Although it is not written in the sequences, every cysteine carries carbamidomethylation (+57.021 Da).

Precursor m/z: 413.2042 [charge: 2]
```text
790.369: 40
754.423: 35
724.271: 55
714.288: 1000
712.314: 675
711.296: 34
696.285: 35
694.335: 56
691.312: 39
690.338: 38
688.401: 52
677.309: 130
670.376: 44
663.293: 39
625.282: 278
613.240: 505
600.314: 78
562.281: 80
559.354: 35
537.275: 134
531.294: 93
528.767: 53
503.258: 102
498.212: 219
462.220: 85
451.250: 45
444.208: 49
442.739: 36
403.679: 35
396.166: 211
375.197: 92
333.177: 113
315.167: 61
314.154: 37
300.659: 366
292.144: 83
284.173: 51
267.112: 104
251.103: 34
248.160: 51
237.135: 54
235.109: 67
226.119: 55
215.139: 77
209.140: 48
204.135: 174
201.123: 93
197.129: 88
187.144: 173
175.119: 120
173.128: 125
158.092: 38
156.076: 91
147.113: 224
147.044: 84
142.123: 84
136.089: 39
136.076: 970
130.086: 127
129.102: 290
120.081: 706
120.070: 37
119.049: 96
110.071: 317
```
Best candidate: ISYEEGK
Match probability: 0.99
Close rivals: nothing close
Mods: none
Elemental formula: C36H56N8O14
Calculated monoisotopic mass: 824.3916 Da
Error: +2.7 ppm
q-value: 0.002
From protein: GTP-binding protein Rheb (Rheb, Q921J2)
Specificity: one end was not made by the enzyme
Marked peaks:
| m/z | ion |
|---|---|
| 129.102 | y1-18 |
| 130.086 | y1-17 |
| 136.076 | imm. Y |
| 147.113 | y1 |
| 173.128 | a2 |
| 201.123 | b2 |
| 204.135 | y2 |
| 315.167 | y3-18 |
| 333.177 | y3 |
| 444.208 | y4-18 |
| 462.220 | y4 |
| 625.282 | y5 |
| 712.314 | y6 |

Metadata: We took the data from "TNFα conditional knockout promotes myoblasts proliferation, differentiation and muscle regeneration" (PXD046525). The material is from Mus musculus. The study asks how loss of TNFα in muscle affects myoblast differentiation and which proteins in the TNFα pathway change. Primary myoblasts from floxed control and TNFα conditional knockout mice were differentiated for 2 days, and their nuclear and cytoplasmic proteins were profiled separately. The digestion used trypsin. MS/MS on Orbitrap Exploris 480, fragmentation by HCD.